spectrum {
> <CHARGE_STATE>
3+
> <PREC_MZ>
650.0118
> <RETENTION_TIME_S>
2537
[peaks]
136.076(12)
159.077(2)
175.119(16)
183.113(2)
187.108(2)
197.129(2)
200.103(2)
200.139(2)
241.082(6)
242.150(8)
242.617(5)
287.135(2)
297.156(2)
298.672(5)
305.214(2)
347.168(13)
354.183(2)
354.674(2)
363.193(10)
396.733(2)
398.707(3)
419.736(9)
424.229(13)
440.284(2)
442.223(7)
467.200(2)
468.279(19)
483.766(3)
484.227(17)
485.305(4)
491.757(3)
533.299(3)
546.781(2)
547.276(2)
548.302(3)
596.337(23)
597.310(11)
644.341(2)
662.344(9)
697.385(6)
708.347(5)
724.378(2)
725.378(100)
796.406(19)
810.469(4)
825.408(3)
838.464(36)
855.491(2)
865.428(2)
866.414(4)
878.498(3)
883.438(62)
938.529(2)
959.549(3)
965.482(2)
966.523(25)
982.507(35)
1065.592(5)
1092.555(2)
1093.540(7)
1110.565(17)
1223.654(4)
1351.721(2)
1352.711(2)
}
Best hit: [+304.2071]-YQELQVSAQLHGDR
Conf.: 0.99
Other contenders: none close
Calculated monoisotopic mass: 1947.0135 Da
Explained intensity: 85%
Marked peaks: 136.08 = immonium Y, 159.08 = int(SA), 175.12 = y1, 187.11 = int(VS), 200.10 = int(AQ), 242.15 = int(LQ), 242.62 = y4++, 287.14 = int(SAQ), 305.21 = cleaved tag, 347.17 = y3, 354.18 = y6-H2O++, 354.67 = y6-NH3++, 398.71 = y7++, 440.28 = a1, 442.22 = y8++, 467.20 = y4-NH3, 468.28 = b1, 484.23 = y4, 491.76 = y9++, 546.78 = y10-H2O++, 547.28 = y10-NH3++, 596.34 = b2, 597.31 = y5, 644.34 = prec-NH3+++, 697.39 = a3, 708.35 = b3-NH3, 725.38 = b3, 796.41 = y7, 810.47 = a4, 838.46 = b4, 865.43 = y8-H2O, 866.41 = y8-NH3, 883.44 = y8, 938.53 = a5, 965.48 = y9-NH3, 966.52 = b5, 982.51 = y9, 1065.59 = b6, 1092.56 = y10-H2O, 1093.54 = y10-NH3, 1110.57 = y10, 1223.65 = b8, 1351.72 = b9

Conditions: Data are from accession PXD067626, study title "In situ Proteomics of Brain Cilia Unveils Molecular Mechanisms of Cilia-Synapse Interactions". Sample source (organism): Mus musculus. The sample: extract: streptavidin-enriched biotinylated proteins; fraction: fraction 4. Cleavage enzyme: trypsin. Peptide fragmentation: HCD.